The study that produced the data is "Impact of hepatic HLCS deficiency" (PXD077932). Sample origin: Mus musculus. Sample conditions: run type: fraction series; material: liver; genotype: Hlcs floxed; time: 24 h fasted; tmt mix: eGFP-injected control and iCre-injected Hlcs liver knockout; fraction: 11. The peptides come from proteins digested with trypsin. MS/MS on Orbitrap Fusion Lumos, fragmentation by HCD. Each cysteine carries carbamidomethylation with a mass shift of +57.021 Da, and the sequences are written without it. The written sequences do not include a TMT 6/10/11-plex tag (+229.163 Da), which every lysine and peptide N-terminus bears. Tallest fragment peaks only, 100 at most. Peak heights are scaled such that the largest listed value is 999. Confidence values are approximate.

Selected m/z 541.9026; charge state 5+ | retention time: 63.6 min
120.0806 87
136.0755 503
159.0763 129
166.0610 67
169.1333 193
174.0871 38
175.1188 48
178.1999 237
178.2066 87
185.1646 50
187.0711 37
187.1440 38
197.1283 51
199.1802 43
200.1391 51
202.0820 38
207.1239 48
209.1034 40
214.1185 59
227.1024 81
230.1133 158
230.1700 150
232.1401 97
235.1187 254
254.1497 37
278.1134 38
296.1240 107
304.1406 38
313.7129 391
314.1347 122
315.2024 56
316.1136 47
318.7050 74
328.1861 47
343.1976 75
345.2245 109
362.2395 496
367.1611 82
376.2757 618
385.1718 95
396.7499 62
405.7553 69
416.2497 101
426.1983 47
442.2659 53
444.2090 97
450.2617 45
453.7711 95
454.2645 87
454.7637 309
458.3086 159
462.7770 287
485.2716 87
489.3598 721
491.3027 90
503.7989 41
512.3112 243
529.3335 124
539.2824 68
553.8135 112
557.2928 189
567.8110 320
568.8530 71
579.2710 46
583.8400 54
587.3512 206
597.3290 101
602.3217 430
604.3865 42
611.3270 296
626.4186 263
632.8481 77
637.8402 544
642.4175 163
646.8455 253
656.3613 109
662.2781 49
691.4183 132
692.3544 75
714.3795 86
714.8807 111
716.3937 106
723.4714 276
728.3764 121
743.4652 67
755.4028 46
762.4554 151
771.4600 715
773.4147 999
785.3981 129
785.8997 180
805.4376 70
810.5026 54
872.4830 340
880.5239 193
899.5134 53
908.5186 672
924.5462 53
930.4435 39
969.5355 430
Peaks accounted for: immonium Y = 136.0755, SA internal = 159.0763, NS-CO internal = 174.0871, NS internal = 202.0820, HP-CO internal = 207.1239, VN internal = 214.1185, PE internal = 227.1024, cleaved tag = 230.1700, HP internal = 235.1187, YN internal = 278.1134, PES-H2O internal = 296.1240, y3(2+) = 313.7129, PES internal = 314.1347, y4(2+) = 362.2395, y1 = 376.2757, PESA internal = 385.1718, y5-H2O(2+) = 396.7499, y5(2+) = 405.7553, b1 = 416.2497, y6-H2O(2+) = 453.7711, y6-NH3(2+) = 454.2645, b5(2+) = 454.7637, y6(2+) = 462.7770, y2 = 489.3598, y7-NH3(2+) = 503.7989, y7(2+) = 512.3112, b2 = 529.3335, b7(2+) = 567.8110, y8(2+) = 568.8530, b8-H2O(2+) = 602.3217, b8(2+) = 611.3270, y3 = 626.4186, b9-H2O(2+) = 637.8402, b3 = 642.4175, b9(2+) = 646.8455, PESAYN internal = 662.2781, y4 = 723.4714, b10(2+) = 728.3764, a4 = 743.4652, b4 = 771.4600, b11(2+) = 785.3981, b11(2+) 13C = 785.8997, y5 = 810.5026, a5 = 880.5239, b5 = 908.5186, y6 = 924.5462
Assignment: WILEHPESAYNLVNSPHLK
Probability: 0.99
PTMs: only the fixed ones
Elemental formula: C120[13C]8H195N29[15N]2O33
Monoisotopic mass: 2704.4743 Da
Backbone bonds with an ion: 17 of 18
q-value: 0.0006
Protein match: Glycogen debranching enzyme (Agl, F8VPN4)
Position in protein: 227-245
Protein's organism: Mus musculus